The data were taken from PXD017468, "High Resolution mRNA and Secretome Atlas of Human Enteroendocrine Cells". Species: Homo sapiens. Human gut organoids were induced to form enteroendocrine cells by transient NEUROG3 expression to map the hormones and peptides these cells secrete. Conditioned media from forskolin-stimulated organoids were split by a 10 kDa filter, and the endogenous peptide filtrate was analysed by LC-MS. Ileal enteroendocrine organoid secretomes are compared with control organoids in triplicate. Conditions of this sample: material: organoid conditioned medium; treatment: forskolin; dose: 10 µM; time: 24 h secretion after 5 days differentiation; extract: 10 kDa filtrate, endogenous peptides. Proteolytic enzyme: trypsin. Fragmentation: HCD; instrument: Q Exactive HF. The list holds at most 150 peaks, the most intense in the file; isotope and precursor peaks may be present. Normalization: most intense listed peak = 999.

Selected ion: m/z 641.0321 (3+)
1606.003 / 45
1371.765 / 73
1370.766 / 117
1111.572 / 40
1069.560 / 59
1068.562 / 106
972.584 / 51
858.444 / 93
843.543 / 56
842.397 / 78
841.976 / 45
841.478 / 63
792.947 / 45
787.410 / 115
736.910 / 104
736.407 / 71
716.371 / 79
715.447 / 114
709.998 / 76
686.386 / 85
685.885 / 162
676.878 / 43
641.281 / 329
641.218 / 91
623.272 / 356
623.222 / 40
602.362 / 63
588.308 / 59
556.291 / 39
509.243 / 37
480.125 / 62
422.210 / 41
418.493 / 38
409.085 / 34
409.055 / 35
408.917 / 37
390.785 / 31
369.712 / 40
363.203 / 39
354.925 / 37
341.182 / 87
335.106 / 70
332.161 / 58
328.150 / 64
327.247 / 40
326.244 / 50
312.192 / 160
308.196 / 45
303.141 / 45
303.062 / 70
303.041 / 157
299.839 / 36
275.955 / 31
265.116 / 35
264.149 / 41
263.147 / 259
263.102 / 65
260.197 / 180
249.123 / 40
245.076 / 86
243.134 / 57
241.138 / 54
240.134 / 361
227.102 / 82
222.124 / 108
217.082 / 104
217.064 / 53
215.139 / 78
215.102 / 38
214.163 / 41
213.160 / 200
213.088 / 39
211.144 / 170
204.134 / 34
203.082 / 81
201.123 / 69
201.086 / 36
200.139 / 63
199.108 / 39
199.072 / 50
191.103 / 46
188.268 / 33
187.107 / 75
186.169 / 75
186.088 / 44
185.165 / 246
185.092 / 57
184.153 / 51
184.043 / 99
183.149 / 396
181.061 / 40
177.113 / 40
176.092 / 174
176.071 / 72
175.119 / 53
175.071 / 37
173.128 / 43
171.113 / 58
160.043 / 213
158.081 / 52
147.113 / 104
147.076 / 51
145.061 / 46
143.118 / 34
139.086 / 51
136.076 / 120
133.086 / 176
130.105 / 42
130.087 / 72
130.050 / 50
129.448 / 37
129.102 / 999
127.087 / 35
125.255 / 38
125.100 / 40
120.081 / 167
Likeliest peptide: [Gln->pyro-Glu]-QKPITPETAEKLARDLK
Match confidence: 0.99
Other candidates: none close
Mods: cyclisation to pyroglutamate on the N-terminus | Elemental formula: C85H145N23O27 | Theoretical neutral mass: 1920.0680 Da | Backbone bonds with an ion: 10 of 16 | Protein's organism: Homo sapiens | Neutral mass: 1920.074 Da
Peak labels: 129.102 y1-H2O, 130.087 y1-NH3, 147.113 y1, 222.124 b2-H2O, 240.134 b2, 241.138 b2 isotope, 260.197 y2, 602.362 y5, 676.878 y12-H2O++, 685.885 y12++, 686.386 y12++ isotope, 715.447 y6, 736.407 y13++, 736.910 y13++ isotope, 792.947 y14++, 841.478 y15++, 841.976 y15++ isotope, 843.543 y7, 972.584 y8, 1370.766 y12, 1371.765 y12 isotope